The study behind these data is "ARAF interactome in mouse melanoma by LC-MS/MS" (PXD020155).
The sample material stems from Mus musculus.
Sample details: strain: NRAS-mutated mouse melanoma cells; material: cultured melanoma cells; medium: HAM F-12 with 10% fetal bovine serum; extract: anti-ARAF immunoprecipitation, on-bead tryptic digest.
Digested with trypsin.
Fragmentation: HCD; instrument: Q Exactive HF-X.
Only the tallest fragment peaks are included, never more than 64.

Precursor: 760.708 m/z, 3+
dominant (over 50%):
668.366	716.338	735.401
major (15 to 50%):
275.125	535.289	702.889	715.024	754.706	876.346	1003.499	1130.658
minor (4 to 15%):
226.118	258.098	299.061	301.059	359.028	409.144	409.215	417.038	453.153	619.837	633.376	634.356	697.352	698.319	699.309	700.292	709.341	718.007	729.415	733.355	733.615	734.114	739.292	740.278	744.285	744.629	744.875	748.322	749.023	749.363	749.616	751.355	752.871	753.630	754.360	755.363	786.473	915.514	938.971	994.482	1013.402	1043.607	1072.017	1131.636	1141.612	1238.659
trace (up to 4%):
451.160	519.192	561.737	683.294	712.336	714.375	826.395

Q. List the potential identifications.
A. HHEDEIDHHSKEIERLQK
How sure: very strong, 99%

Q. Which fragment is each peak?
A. b2 = 275.125, b4 = 519.192, y10 2+ = 634.356, b11 2+ = 683.294, y11 2+ = 702.889, b12-NH3 2+ = 739.292, precursor-H2O 3+ = 754.706, y6 = 786.473, b7 = 876.346, y7 = 915.514, y15 2+ = 938.971, b16-H2O 2+ = 994.482, y16 2+ = 1003.499, b8 = 1013.402, y8 = 1043.607, y17 2+ = 1072.017, y9 = 1130.658

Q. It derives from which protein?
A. ATPase inhibitor, mitochondrial (Atp5if1, O35143), residues 73 to 90.

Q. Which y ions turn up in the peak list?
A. y6, y7, y8, y9, y10, y11, y15, y16 and y17.

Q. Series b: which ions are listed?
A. b2, b4, b7, b8 and b11.